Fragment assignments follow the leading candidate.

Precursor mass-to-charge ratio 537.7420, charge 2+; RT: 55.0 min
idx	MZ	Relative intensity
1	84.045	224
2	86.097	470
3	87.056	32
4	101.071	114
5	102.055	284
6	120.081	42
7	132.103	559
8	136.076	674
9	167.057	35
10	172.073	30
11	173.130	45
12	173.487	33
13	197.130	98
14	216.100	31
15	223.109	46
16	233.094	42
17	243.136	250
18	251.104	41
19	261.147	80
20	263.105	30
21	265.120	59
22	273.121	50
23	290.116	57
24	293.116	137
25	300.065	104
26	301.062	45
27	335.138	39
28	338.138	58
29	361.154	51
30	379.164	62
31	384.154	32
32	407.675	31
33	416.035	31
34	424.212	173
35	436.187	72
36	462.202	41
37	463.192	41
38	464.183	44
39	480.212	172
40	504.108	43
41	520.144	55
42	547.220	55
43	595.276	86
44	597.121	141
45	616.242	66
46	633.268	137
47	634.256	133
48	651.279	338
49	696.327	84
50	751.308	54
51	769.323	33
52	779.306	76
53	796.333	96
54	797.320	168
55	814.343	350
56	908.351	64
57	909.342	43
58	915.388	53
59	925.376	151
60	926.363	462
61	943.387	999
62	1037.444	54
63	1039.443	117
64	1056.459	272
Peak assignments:
  132.103 y1
  261.147 y2
  424.212 y3
  595.276 y5
  696.327 y6
  251.104 b2
  379.164 b3
  480.212 b4
  651.279 b6
  814.343 b7
  943.387 b8
  243.136 y2-H2O
  233.094 b2-H2O
  361.154 b3-H2O
  462.202 b4-H2O
  633.268 b6-H2O
  634.256 b6-NH3
  796.333 b7-H2O
  797.320 b7-NH3
  925.376 b8-H2O
  926.363 b8-NH3
  223.109 a2
  915.388 a8
  172.073 internal GN
  216.100 internal SQ
  265.120 internal YE-CO
  273.121 internal TGN
  293.116 internal YE
  335.138 internal GNY
  436.187 internal TGNY
  464.183 internal GNYE
  84.045 imm. E-H2O
  86.097 imm. L/I
  87.056 imm. N
  101.071 imm. Q
  102.055 imm. E
  136.076 imm. Y
Putative IDs:
* YSQTGNYEL 99%
Error: +2.7 ppm
Matched intensity: 80%
Cleavages seen: 6 of 8
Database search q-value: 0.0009
Species: Homo sapiens
Precursor neutral mass: 1073.469 Da
Residues whose order the peaks leave open: Y1-S2, G5-N6

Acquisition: Organism of origin: Homo sapiens. Experimental condition: run type: fraction series; strain: SK-N-MC expressing HLA-A*02:01; material: cells; health: Ewing sarcoma; treatment: untreated; extract: HLA class I peptides (bb7.2 immunoprecipitation); fraction: 5. The peptides under study were measured in the absence of a protease digestion step. The spectra were recorded on Orbitrap Fusion.